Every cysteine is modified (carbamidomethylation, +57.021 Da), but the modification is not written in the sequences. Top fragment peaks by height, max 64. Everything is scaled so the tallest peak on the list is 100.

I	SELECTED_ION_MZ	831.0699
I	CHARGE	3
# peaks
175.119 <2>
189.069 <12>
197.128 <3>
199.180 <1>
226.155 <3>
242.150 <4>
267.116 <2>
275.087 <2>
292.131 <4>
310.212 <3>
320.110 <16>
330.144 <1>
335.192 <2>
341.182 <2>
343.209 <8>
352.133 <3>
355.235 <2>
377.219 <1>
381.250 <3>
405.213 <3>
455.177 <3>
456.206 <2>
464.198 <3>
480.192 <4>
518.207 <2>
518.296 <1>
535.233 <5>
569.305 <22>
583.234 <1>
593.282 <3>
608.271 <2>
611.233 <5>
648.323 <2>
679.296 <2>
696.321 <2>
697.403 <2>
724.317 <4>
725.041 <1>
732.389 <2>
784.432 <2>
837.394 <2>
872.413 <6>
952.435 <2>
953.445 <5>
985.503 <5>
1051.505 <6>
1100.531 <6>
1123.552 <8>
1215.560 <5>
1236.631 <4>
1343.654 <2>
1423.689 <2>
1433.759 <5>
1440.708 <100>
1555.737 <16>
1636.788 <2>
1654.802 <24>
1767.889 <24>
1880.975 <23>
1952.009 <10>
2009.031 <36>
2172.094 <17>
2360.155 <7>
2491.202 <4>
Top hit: MGMYGALIVDPKDDSNSKPEPAR, near certain, 99%
Modified residues: none
Theoretical neutral mass: 2490.1883 Da
Explained intensity: 84%
Bonds covered: 19 of 22
Protein: Copper-containing nitrite reductase (aniA, A0A060HSA2)
Protein positions: 169-191
Neutral mass: 2490.188 Da
Order not shown by the fragments: S15-N16, P19-E20, P21-A22
Assignments:
y1: 175.12
b2: 189.07
int. PK: 226.16
int. GAL: 242.15
int. YGA: 292.13
b3: 320.11
int. DPK: 341.18
y3: 343.21
int. GMY: 352.13
int. GALI: 355.24
int. YGAL: 405.21
int. DPKD: 456.21
y5: 569.31
a6: 583.23
b6: 611.23
a7: 696.32
y6: 697.40
b7: 724.32
y7: 784.43
b8: 837.39
b18-17^2+: 953.45
y9: 985.50
b10: 1051.51
y10: 1100.53
y11: 1215.56
y12: 1343.65
y13-17: 1423.69
y13: 1440.71
y14: 1555.74
y15-18: 1636.79
y15: 1654.80
y16: 1767.89
y17: 1880.98
y18: 1952.01
y19: 2009.03
y20: 2172.09
y22: 2360.16
p: 2491.20

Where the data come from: In terms of species, the sample is from Nitrososphaera viennensis EN76. Sample details: strain: EN76; material: cells; treatment: copper limitation (TETA chelator); time: 13 days; extract: TRIzol protein extract. Digestion of the proteins employed trypsin. Tandem mass spectra were obtained on Q Exactive Plus. Note that fragments of known charge are reported as if singly charged.